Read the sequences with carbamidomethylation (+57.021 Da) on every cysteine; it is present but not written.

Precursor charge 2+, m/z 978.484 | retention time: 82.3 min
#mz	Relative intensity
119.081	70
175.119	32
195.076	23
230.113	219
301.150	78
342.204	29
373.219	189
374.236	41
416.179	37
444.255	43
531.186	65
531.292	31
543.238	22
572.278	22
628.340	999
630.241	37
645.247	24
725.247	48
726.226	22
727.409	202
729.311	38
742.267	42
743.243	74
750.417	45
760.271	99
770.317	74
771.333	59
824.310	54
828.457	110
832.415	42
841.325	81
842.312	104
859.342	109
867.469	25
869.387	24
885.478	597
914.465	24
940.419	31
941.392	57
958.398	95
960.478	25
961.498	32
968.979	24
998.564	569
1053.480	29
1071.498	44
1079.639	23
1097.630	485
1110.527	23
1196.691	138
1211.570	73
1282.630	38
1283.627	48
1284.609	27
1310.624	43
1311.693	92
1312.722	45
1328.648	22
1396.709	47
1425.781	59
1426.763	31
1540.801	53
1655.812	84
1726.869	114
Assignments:
175.119 y1
373.219 y3
444.255 y4
531.292 y5
628.340 y6
727.409 y7
828.457 y8
885.478 y9
998.564 y10
1097.630 y11
1196.691 y12
1425.781 y14
1540.801 y15
1655.812 y16
1726.869 y17
230.113 b2
301.150 b3
416.179 b4
645.247 b6
760.271 b7
859.342 b8
958.398 b9
1071.498 b10
1328.648 b13
867.469 y9-H2O
742.267 b7-H2O
743.243 b7-NH3
841.325 b8-H2O
842.312 b8-NH3
941.392 b9-NH3
1053.480 b10-H2O
1211.570 b12-H2O
1310.624 b13-H2O
Proposed sequence: TQADDNDVVLGTVPSAPTR
Confidence in the match: confident, 99%
Mods: none | Molecular formula: C81H134N24O32 | Calculated mass: 1954.9596 Da | Explained intensity: 80% | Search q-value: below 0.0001 | Neutral mass: 1954.953 Da

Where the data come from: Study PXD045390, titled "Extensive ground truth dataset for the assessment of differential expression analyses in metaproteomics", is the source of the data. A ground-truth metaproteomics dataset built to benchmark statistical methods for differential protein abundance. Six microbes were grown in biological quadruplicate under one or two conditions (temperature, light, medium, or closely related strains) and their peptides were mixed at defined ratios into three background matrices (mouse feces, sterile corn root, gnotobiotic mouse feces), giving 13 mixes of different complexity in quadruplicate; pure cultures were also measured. Proteolysis was carried out with trypsin. The measurements used Orbitrap Exploris 480 as the mass spectrometer and HCD for fragmentation.